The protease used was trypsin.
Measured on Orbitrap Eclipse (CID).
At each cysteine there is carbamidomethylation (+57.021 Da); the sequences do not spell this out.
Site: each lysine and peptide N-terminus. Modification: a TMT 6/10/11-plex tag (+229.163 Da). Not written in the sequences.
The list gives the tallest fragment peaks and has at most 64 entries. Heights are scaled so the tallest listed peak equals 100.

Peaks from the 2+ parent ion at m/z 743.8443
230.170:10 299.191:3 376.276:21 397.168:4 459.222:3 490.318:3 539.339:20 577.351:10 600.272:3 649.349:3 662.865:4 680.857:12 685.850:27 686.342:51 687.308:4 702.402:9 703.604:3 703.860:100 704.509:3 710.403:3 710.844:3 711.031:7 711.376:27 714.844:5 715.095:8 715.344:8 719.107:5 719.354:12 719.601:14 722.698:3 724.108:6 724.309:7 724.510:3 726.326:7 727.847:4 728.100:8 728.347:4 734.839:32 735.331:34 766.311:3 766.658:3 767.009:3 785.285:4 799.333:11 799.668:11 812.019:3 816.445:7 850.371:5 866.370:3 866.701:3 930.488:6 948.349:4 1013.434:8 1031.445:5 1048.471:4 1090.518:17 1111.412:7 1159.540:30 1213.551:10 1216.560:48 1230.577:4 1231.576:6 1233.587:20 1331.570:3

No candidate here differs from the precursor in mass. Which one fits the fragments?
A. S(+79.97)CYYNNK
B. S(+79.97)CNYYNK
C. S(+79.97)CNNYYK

C

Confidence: 99%
Peak annotations: {"735.331": "p-NH3²⁺", "734.839": "p-H2O²⁺", "376.276": "y1", "539.339": "y2", "1090.518": "y6", "230.170": "whole tag", "702.402": "y3", "1013.434": "b6-H3PO4", "1111.412": "b6", "816.445": "y4", "930.488": "y5", "850.371": "b5-H3PO4", "397.168": "b1", "948.349": "b5", "687.308": "b4-H3PO4", "785.285": "b4", "459.222": "b2-H3PO4"}